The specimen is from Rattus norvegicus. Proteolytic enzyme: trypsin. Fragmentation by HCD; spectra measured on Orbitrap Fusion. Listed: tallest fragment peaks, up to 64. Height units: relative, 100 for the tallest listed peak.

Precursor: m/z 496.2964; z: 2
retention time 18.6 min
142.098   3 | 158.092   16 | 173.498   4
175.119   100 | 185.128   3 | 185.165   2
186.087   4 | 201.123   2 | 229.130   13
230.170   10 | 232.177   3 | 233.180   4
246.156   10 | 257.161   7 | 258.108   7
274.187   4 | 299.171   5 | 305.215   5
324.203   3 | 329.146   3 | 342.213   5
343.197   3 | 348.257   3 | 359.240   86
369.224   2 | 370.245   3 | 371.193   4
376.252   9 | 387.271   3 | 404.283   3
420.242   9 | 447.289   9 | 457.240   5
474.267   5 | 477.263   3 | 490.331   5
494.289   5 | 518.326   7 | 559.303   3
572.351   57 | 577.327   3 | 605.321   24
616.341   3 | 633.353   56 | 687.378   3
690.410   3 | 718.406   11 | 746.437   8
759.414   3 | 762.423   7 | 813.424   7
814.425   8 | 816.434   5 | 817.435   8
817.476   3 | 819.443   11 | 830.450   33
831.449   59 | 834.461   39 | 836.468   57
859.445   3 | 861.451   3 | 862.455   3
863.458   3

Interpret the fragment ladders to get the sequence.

The neutral mass of the precursor (m/z 496.2964, 2+) is 990.578 Da.

We read the y series from the C-terminus, starting from water plus a proton (19.018):
y1 175.119: +156.101 = R
y2 246.156: +71.037 = A
y3 359.240: +113.084 = L/I
y4 474.267: +115.027 = D
y6 616.341: +142.074 = a mass that would fit A + A
Final y -> MH+: 375.24 = A with the terminal +304.21

b ions in order from the N-terminus, measured from a proton (1.007):
b1 376.252: +375.245 = A with the terminal +304.21
b2 447.289: +71.037 = A
b3 518.326: +71.037 = A
b4 633.353: +115.027 = D
b5 746.437: +113.084 = L/I
b6 817.476: +71.039 = A
From the last b ion to the whole peptide (MH+, less water): 156.10 = R

The spectrum matches [+304.2071]-AAADIAR, whose calculated mass is 990.578 Da. The steps do not tell L from I, so the letters chosen there are not shown by the ladders.

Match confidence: almost certain
Explained peaks: 158.092 (y1-17); 175.119 (y1); 185.128 (int(IA)); 229.130 (y2-17); 246.156 (y2); 258.108 (int(AAD)); 305.215 (whole tag); 342.213 (y3-17); 348.257 (a1); 359.240 (y3); 371.193 (int(AADI)); 376.252 (b1); 447.289 (b2); 457.240 (y4-17); 474.267 (y4); 490.331 (a3); 518.326 (b3); 616.341 (y6); 633.353 (b4); 746.437 (b5); 817.476 (b6)